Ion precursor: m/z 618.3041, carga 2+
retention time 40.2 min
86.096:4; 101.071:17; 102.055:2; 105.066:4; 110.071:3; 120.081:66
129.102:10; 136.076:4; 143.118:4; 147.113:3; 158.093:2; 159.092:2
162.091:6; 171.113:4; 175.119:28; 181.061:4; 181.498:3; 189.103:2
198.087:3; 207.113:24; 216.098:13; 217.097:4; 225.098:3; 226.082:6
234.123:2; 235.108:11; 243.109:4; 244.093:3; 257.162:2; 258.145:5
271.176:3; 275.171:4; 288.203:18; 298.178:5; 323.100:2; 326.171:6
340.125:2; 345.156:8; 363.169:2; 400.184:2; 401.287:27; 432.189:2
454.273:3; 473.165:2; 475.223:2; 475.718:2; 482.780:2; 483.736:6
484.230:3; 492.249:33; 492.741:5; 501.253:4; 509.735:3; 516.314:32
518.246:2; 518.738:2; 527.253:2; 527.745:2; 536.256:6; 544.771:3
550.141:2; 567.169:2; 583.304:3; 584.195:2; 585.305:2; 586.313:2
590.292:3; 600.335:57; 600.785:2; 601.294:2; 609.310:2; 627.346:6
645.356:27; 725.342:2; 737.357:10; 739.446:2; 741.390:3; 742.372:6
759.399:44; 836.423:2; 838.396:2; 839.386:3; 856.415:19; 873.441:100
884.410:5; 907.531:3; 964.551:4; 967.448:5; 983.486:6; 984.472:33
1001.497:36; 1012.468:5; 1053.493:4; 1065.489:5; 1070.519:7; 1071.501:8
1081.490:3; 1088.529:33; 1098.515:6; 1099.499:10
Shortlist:
  FSQNNEDLLR, high
Theoretical neutral mass: 1234.5942 Da
Precursor mass error: -0.5 ppm
Species: Toxoplasma gondii
Precursor neutral mass: 1234.594 Da
Residues whose order the peaks leave open: none
Fragment ions:
873.441: y7
120.081: immonium F
759.399: y6
1001.497: y8
984.472: y8-NH3
492.249: y8-H2O(2+)
1088.529: y9
516.314: y4
175.119: y1
401.287: y3
645.356: y5
207.113: a2
856.415: y7-NH3
288.203: y2
101.071: immonium Q
216.098: internal SQ
235.108: b2
1071.501: y9-NH3
345.156: b3-H2O
1070.519: y9-H2O
742.372: y6-NH3
226.082: internal NE-H2O
627.346: y5-H2O
536.256: y9-NH3(2+)
983.486: y8-H2O
492.741: y8-NH3(2+)
217.097: b2-H2O
86.096: immonium L/I
501.253: y8(2+)
243.109: internal QN
198.087: internal SQ-H2O
544.771: y9(2+)
741.390: y6-H2O
271.176: y2-NH3
244.093: internal NE
363.169: b3
102.055: immonium E
473.165: internal NNED
158.093: y1-NH3

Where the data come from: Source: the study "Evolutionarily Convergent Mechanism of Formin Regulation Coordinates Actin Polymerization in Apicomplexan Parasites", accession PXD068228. The specimen is from Toxoplasma gondii ME49. Conditions of this sample: strain: ME49; extract: in-gel tryptic digest. Proteins were subjected to digestion with trypsin. Measurements were performed with Orbitrap Eclipse as the instrument.